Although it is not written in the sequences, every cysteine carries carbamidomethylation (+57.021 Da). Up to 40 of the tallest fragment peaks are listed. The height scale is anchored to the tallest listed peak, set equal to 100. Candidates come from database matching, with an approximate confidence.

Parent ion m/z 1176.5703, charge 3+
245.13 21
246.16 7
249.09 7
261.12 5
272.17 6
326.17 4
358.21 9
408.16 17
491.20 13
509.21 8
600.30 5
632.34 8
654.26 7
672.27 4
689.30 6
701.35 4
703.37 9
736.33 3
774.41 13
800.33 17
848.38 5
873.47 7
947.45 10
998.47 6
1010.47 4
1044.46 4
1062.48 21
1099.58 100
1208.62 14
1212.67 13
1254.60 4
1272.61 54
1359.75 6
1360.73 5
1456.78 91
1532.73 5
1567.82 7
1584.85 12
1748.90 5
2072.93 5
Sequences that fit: {"KGEADVTM[Oxidation]VDPLPYM[Oxidation]TYQPFLPEVAAGSIEAR": "99%"}
Modified residues: oxidation on M8 and oxidation on M15
Elemental formula: C157H243N37O51S2
Calculated mass: 3526.7000 Da
Precursor mass error: -3.1 ppm
Backbone bonds with an ion: 16 of 31
Measured neutral mass: 3526.689 Da
Stretches of unproven order: K1-V6, P11-L12, P13-Y14, M15-Y17, P19-F20, P22-E23, G27-E30, A31-R32
Matched peaks:
245.13 21 PF internal
246.16 7 y2
249.09 7 TM[Oxidation] internal
261.12 5 PY internal
272.17 6 n/a
326.17 4 DPL internal
358.21 9 PFL internal
408.16 17 PYM[Oxidation] internal
491.20 13 n/a
509.21 8 PYM[Oxidation]T internal
600.30 5 b6
632.34 8 y6
654.26 7 n/a
672.27 4 PYM[Oxidation]TY internal
689.30 6 n/a
701.35 4 b7
703.37 9 y7
736.33 3 n/a
774.41 13 y8
800.33 17 PYM[Oxidation]TYQ internal
848.38 5 b8
873.47 7 y9
947.45 10 b9
998.47 6 b10-CH4SO
1010.47 4 n/a
1044.46 4 b10-H2O
1062.48 21 b10
1099.58 100 y11
1208.62 14 b12-CH4SO
1212.67 13 y12
1254.60 4 b12-H2O
1272.61 54 b12
1359.75 6 n/a
1360.73 5 n/a
1456.78 91 y14
1532.73 5 b14
1567.82 7 y15-NH3
1584.85 12 y15
1748.90 5 n/a
2072.93 5 n/a

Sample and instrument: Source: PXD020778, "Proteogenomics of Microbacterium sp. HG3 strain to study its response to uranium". The material is from Microbacterium sp. Experimental condition: strain: HG3. Enzymatic digestion was performed using trypsin. The spectra were recorded on Q Exactive HF.